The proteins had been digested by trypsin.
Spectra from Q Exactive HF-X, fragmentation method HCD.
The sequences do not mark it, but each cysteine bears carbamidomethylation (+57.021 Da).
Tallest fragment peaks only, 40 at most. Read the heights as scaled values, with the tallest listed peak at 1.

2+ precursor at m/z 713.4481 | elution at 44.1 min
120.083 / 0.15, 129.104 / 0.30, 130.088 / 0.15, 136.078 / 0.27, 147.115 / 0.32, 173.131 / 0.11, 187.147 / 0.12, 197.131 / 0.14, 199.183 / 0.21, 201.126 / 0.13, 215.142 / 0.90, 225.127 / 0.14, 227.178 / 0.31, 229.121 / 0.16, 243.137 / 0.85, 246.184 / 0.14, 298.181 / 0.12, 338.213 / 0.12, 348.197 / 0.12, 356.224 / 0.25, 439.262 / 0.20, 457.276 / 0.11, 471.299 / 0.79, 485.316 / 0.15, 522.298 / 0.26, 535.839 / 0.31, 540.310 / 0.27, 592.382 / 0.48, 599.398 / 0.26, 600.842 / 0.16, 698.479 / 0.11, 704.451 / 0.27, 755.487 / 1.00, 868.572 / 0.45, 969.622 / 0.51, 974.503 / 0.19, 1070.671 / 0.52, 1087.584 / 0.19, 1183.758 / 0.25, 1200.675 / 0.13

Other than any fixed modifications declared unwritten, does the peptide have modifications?
No.

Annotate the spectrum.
{"y7": 755.487, "a2": 215.142, "b2": 243.137, "y4": 471.299, "y10": 1070.671, "y9": 969.622, "y11++": 592.382, "y8": 868.572, "y1": 147.115, "y10++": 535.839, "internal-IL": 227.178, "y1-H2O": 129.104, "b5-H2O": 540.310, "y5": 599.398, "b3": 356.224, "y11": 1183.758, "internal-IL-CO": 199.183, "b4-H2O": 439.262, "y9++": 485.316, "y1-NH3": 130.088, "b2-H2O": 225.127, "y2": 246.184, "b3-H2O": 338.213, "b4": 457.276}

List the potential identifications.
* EILTTLGVKPQVK: 99%

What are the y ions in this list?
y1, y2, y4, y5, y7, y8, y9, y10 and y11.

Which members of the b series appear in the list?
b2, b3 and b4.

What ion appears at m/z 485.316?
For m/z 485.316, the assignment is y9++: the last 9 residues (TLGVKPQVK), charge 2+.

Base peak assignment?
At m/z 755.487 the ion is y7, which denotes the last 7 residues (GVKPQVK), charge 1+.